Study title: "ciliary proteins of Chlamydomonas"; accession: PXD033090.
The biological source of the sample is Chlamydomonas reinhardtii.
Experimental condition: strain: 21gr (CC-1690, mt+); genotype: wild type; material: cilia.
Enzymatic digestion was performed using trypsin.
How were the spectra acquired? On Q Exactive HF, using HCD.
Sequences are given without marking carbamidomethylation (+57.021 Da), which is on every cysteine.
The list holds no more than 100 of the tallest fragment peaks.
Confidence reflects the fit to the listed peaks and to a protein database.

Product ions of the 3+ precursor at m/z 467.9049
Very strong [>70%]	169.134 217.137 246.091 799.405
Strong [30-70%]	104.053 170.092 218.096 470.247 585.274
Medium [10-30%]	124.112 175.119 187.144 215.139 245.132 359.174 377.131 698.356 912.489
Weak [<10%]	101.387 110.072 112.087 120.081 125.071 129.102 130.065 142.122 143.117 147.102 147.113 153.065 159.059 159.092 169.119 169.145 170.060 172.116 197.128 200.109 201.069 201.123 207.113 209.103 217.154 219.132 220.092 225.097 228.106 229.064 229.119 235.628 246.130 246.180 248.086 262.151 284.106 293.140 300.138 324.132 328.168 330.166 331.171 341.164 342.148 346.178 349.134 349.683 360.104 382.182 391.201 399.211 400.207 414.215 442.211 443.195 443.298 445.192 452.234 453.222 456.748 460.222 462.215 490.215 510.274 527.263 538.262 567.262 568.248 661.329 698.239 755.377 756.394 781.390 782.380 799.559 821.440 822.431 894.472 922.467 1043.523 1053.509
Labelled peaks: 175.119 [y1]; 262.151 [y2]; 399.211 [y3]; 200.109 [y3^2]; 470.247 [y4]; 235.628 [y4^2]; 585.274 [y5]; 293.140 [y5^2]; 698.356 [y6]; 349.683 [y6^2]; 799.405 [y7]; 400.207 [y7^2]; 912.489 [y8]; 456.748 [y8^2]; 1043.523 [y9]; 245.132 [b2]; 359.174 [b3]; 490.215 [b4]; 382.182 [y3-NH3]; 452.234 [y4-H2O]; 453.222 [y4-NH3]; 567.262 [y5-H2O]; 568.248 [y5-NH3]; 781.390 [y7-H2O]; 782.380 [y7-NH3]; 391.201 [y7-H2O^2]; 894.472 [y8-H2O]; 341.164 [b3-H2O]; 342.148 [b3-NH3]; 217.137 [a2]; 187.144 [internal IT-CO]; 197.128 [internal IT-H2O]; 201.123 [internal ID-CO]; 209.103 [internal AH]; 215.139 [internal IT]; 218.096 [internal MN-CO]; 225.097 [internal HS]; 229.119 [internal ID]; 246.091 [internal MN]; 324.132 [internal DAH]; 328.168 [internal MIT-H2O]; 330.166 [internal TID]; 346.178 [internal MIT]; 377.131 [internal MNM]; 460.222 [internal NMIT]; 104.053 [Imm-M]; 110.072 [Imm-H]; 112.087 [Imm-R-NH3]
Peptide call: IMNMITIDAHSR 99%
Formula: C58H100N18O18S2 | Precursor mass error: +1.7 ppm | Intensity explained: 70% | Cleavages seen: 10 of 11 | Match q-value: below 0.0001